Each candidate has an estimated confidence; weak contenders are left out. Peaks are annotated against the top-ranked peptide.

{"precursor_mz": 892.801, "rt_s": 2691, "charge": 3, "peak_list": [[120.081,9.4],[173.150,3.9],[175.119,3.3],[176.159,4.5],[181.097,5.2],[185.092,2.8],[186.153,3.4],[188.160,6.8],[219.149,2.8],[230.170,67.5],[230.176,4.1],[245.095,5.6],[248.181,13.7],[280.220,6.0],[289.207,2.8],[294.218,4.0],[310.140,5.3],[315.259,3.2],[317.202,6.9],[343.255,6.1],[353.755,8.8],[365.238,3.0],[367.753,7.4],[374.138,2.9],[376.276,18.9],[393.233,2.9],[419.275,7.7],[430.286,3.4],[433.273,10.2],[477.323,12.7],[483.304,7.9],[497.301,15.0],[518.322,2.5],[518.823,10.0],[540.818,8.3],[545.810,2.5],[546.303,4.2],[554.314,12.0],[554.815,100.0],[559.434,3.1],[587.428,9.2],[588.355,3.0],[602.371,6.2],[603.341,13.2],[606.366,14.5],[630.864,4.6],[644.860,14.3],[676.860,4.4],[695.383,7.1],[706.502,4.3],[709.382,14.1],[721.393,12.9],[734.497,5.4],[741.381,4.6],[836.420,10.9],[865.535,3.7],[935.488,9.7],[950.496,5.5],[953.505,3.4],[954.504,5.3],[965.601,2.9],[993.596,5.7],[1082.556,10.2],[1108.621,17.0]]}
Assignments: 554.82 b5²⁺, 230.17 whole tag, 376.28 y1, 1108.62 b5, 497.30 b4²⁺, 606.37 y3, 603.34 b6²⁺, 721.39 y4, 477.32 y2, 836.42 y5, 1082.56 y7, 433.27 b3²⁺, 935.49 y6, 120.08 immonium F, 587.43 b1, 367.75 b2²⁺, 993.60 b4, 245.10 int(PM(+15.99)), 734.50 b2, 741.38 b8²⁺, 676.86 b7²⁺, 706.50 a2, 546.30 b5-NH3²⁺, 294.22 b1²⁺, 865.54 b3, 559.43 a1, 588.36 y3-H2O, 965.60 a4, 374.14 int(PM(+15.99)E), 545.81 b5-H2O²⁺
Possible identities:
1. (+229.16)-K(+229.16)FMQDPM(+15.99)EIFVDDETK(+229.16), 99%
Modified residues: a TMT 6/10/11-plex tag on the N-terminus, a TMT 6/10/11-plex tag on K1, oxidation on M7 and a TMT 6/10/11-plex tag on K16; Explained intensity: 66%; Bonds covered: 15 of 15; Organism: Rattus norvegicus; Precursor neutral mass: 2675.381 Da; Order taken from the database: none

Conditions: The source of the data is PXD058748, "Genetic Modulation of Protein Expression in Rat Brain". The material is from Rattus norvegicus. Experimental condition: material: whole brain. The digestion used trypsin. Spectra were acquired by HCD fragmentation; the instrument was Orbitrap Fusion.